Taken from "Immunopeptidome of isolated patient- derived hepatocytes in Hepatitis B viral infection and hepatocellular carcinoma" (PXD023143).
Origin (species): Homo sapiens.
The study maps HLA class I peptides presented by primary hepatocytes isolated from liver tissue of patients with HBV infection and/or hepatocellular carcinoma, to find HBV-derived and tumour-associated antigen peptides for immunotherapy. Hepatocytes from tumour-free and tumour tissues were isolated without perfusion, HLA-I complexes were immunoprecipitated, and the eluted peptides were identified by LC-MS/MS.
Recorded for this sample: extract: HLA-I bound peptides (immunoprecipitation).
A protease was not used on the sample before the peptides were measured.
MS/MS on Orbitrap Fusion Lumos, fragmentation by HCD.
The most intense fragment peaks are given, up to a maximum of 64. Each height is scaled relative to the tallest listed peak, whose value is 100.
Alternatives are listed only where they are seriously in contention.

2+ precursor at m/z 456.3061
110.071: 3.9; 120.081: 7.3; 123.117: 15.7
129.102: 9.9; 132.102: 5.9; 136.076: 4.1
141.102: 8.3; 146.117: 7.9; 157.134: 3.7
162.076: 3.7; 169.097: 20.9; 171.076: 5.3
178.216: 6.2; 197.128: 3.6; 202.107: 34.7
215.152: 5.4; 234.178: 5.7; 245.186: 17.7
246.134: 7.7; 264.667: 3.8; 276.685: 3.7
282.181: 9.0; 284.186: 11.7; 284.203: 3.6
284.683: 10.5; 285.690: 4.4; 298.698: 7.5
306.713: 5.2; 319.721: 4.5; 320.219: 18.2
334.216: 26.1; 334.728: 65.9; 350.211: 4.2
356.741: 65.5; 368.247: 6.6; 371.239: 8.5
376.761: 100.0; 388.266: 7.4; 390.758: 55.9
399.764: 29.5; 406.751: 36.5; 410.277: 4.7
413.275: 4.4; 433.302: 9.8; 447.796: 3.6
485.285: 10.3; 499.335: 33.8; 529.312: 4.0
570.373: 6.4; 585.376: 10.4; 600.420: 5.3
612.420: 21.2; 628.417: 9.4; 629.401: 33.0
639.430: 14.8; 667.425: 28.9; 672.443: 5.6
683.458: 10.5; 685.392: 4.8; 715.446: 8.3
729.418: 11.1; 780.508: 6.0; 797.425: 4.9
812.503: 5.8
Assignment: RITKPALL
Estimated confidence: good
Next best: -
Modifications: none
Monoisotopic mass: 910.5964 Da
Precursor error: +1.4 ppm
Protein: Cholesteryl ester transfer protein (CETP, P11597)
Neutral mass: 910.598 Da
Assignments:
y1	132.10
y2	245.19
y4	413.28
b3	371.24
b4	499.34
b5++	298.70
b6	667.43
b6++	334.22
b7	780.51
b7++	390.76
a6	639.43
precursor-NH3++	447.80
internal-PAL	282.18
internal-KPAL	410.28